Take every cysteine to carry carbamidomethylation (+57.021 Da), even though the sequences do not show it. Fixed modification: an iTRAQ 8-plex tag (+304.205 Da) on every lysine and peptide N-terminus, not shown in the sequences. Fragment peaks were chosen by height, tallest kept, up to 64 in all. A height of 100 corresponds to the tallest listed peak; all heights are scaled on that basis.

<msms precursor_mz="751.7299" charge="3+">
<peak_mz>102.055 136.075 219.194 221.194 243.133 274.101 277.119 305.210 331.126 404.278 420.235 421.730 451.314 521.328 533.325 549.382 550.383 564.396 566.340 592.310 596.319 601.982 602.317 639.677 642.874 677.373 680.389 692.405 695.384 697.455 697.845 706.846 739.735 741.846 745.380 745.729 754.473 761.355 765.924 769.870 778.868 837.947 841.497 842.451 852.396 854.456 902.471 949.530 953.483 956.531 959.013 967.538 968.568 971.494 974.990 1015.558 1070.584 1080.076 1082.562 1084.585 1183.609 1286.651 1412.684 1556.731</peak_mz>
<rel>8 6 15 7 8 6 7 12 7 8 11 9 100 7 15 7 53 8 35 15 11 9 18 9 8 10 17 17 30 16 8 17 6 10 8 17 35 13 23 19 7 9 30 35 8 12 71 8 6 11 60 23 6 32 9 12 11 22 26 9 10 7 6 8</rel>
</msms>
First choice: DIFSSLDTNDSGFVK (prob. 0.99)
Chemical formula: C86[13C]14H157N23[15N]2O33; Precursor mass error: -4.8 ppm; Bonds covered: 13 of 14; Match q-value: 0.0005; Protein's organism: Phaeodactylum tricornutum; Neutral mass: 2252.168 Da
Fragment assignments: 305.210 cleaved tag, 331.126 int(DTN), 420.235 b1, 451.314 y1, 533.325 b2, 550.383 y2, 680.389 b3, 697.455 y3, 745.729 parent-18^3, 754.473 y4, 841.497 y5, 854.456 b5, 949.530 b6-18, 956.531 y6, 967.538 b6, 1070.584 y7, 1082.562 b7, 1183.609 b8, 1286.651 y9, 1412.684 b10, 1556.731 b12

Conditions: The sample under study is from Phaeodactylum tricornutum. Sample conditions: material: cells. The proteins were cleaved with trypsin. Spectra were acquired on LTQ Orbitrap Velos.